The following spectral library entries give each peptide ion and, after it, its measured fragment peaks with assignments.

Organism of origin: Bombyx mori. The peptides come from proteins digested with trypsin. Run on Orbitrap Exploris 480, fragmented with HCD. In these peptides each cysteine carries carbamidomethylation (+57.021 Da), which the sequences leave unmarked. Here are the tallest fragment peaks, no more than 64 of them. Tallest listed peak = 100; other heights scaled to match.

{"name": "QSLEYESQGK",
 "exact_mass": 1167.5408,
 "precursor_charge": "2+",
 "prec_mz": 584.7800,
 "peaks": [[126.06,10],[129.07,8],[129.10,42,"y1-H2O"],[130.09,19,"y1-NH3"],[136.08,36,"imm. Y"],[147.11,28,"y1"],[170.09,19],[171.08,27],[173.13,10],[175.12,21],[180.08,6],[186.13,13,"y2-H2O"],[188.10,24,"a2"],[198.09,39,"b2-H2O"],[199.07,12,"b2-NH3"],[204.14,59,"y2"],[215.14,9,"internal LE-CO"],[216.10,34,"b2"],[243.14,30,"internal LE"],[247.11,9],[248.07,7],[265.12,8,"internal EY-CO"],[266.15,19],[270.15,6],[275.10,6,"internal EY-H2O"],[284.16,10],[293.12,17,"internal EY"],[293.16,7],[294.15,19],[311.17,16,"b3-H2O"],[312.16,24,"b3-NH3"],[314.18,11,"y3-H2O"],[315.17,22,"y3-NH3"],[329.18,9,"b3"],[332.20,17,"y3"],[366.18,6],[402.20,7,"y4-NH3"],[419.23,75,"y4"],[440.22,22,"b4-H2O"],[441.20,19,"b4-NH3"],[513.32,5],[518.31,11],[520.32,13],[530.26,12,"y5-H2O"],[548.27,55,"y5"],[549.28,11],[566.26,5],[566.77,8],[567.27,14],[575.78,59,"parent-H2O++"],[603.28,12,"b5-H2O"],[604.27,7,"b5-NH3"],[694.31,6,"y6-NH3"],[711.34,100,"y6"],[732.33,18,"b6-H2O"],[757.43,9],[758.43,10],[819.36,8,"b7-H2O"],[822.37,28,"y7-H2O"],[840.38,59,"y7"],[947.42,7,"b8-H2O"],[953.46,33,"y8"],[1022.47,7],[1040.50,18,"y9"]]}
Confidence in the match: confident, 99%

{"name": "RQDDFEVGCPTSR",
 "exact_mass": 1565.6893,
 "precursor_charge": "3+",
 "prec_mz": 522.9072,
 "peaks": [[156.08,12],[169.13,28],[171.08,21],[173.09,13],[173.13,21],[175.12,57,"y1"],[183.11,12],[185.17,23],[186.13,12],[188.10,27],[197.13,19],[199.18,42],[201.12,16],[204.14,15],[207.11,12],[215.14,22],[216.10,55],[217.14,22],[225.13,42],[230.63,15,"y4++"],[232.14,12],[239.12,26],[243.14,27],[249.13,12],[253.09,15],[266.16,23],[269.13,12],[277.12,15],[284.17,62],[299.14,11],[314.14,17],[322.20,15],[370.69,20],[371.25,18],[376.18,15],[385.22,16],[399.21,18],[443.23,16,"y4-NH3"],[460.25,83,"y4"],[504.27,45],[505.29,17],[512.30,12],[515.22,53,"b4"],[567.26,11],[601.34,17],[620.29,19,"y5"],[629.35,23],[631.36,100],[643.32,28],[662.29,34,"b5"],[677.31,74,"y6"],[688.37,54],[740.38,19],[741.37,34],[758.40,34],[760.41,28],[763.35,19,"a6"],[776.38,21,"y7"],[791.34,90,"b6"],[801.45,35],[829.43,24],[831.45,53],[888.48,25],[947.43,14,"b8"]]}
Confidence in the match: confident, 99%

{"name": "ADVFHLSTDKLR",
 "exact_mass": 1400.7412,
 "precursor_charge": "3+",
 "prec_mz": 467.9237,
 "peaks": [[147.11,100],[155.08,19],[157.14,13],[158.09,14,"y1-NH3"],[159.08,20,"a2"],[159.09,34],[166.06,18],[169.10,18],[171.11,12],[173.09,21],[175.12,75,"y1"],[176.11,18],[181.06,12],[181.13,20],[183.11,13],[185.17,12],[187.07,20,"b2"],[187.11,16],[197.13,18],[199.18,42],[200.14,11,"y3-NH3++"],[201.09,13],[201.12,21],[209.13,22],[211.07,13],[215.14,27],[221.13,17],[223.16,23],[226.12,25],[227.18,13],[230.04,20],[233.09,16],[233.17,15],[239.12,15],[244.17,27],[245.13,23],[250.12,19],[251.15,24],[260.20,30],[261.16,16],[273.13,13],[285.14,31],[288.21,13,"y2"],[299.11,13],[317.22,16],[339.20,14],[345.72,12],[416.31,20,"y3"],[417.25,21],[446.27,13],[485.28,25,"y8++"],[485.78,16],[559.36,15],[580.32,24],[619.37,28],[620.36,11],[689.37,59],[691.38,14],[719.41,54,"y6"],[797.44,11],[801.45,13],[820.46,22],[832.50,61,"y7"],[969.56,12,"y8"]]}
Confidence in the match: confident, 99%

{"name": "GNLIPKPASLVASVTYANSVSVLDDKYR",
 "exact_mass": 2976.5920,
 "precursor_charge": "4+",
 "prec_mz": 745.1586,
 "peaks": [[216.10,8],[226.16,31,"internal PK"],[227.18,13,"internal LI"],[237.13,37,"internal TY-CO"],[240.14,29],[257.16,17,"a3"],[265.12,18,"internal TY"],[270.15,8],[273.12,8,"internal ANS"],[285.16,99,"b3"],[298.12,8],[336.16,8,"internal TYA"],[338.19,8,"y2"],[353.22,12],[359.20,7,"internal ASVT"],[369.22,8,"internal PASL"],[370.25,9],[398.24,26,"b4"],[466.28,22,"y3"],[481.28,20,"internal PKPAS"],[504.25,9],[566.37,7],[576.36,8],[581.31,20,"y4"],[594.37,44,"internal PKPASL"],[639.42,7],[648.34,13,"y11++"],[683.86,24,"y12++"],[693.44,37],[696.34,24,"y5"],[735.88,10],[764.48,26],[765.40,18],[765.89,14],[786.48,10],[809.42,40,"y6"],[815.91,36,"y14++"],[833.49,23],[851.51,10],[860.51,11,"b9-H2O"],[865.45,8,"y15++"],[878.52,19,"b9"],[908.49,22,"y7"],[908.97,12,"y16++"],[909.48,19,"y16++ M+1"],[944.48,15,"y17++"],[956.58,10],[991.60,55,"b10"],[995.52,100,"y8"],[1011.56,8],[1072.61,8],[1090.70,7],[1094.59,32,"y9"],[1172.66,11],[1173.65,16],[1181.62,30,"y10"],[1230.74,13,"b13-H2O"],[1278.65,8,"y11-NH3"],[1295.67,38,"y11"],[1349.69,8,"y12-NH3"],[1366.71,35,"y12"],[1529.76,11,"y13"],[1530.79,8],[1630.82,10,"y14"]]}
Confidence in the match: confident, 99%

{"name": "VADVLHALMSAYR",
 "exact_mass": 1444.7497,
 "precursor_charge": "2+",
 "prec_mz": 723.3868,
 "peaks": [[158.09,12,"y1-NH3"],[159.09,30],[169.13,17],[171.11,28,"b2"],[175.12,56,"y1"],[183.15,12],[185.09,18],[185.17,23,"internal VL-CO"],[187.11,18,"internal DV-CO"],[188.14,14],[197.13,39],[201.12,12],[209.11,37,"internal HA"],[211.15,9],[213.16,16,"internal VL"],[215.10,11,"internal DV"],[228.29,9],[230.08,12],[244.17,26],[249.16,50],[251.15,12],[277.16,18],[283.15,18],[286.14,98,"b3"],[298.18,10],[322.19,13,"internal LHA"],[338.13,10],[347.11,10],[348.12,15],[351.21,35],[356.14,27],[357.22,29,"a4"],[369.22,9],[385.21,25,"b4"],[399.23,11,"internal ADVL"],[427.18,34],[438.28,18],[452.23,13],[454.31,12],[474.74,35,"y8++"],[496.25,15,"y4"],[506.28,13],[511.18,10],[540.30,17],[568.30,14],[627.30,35,"y5"],[635.36,13,"b6"],[639.33,25],[698.36,9],[706.40,20],[707.39,10],[737.40,17],[740.38,46,"y6"],[777.39,12],[811.42,92,"y7"],[850.48,13],[875.45,10],[909.54,11],[948.48,100,"y8"],[1061.56,39,"y9"],[1112.58,10],[1152.59,12],[1163.56,9],[1275.65,11,"y11"]]}
Confidence in the match: confident, 99%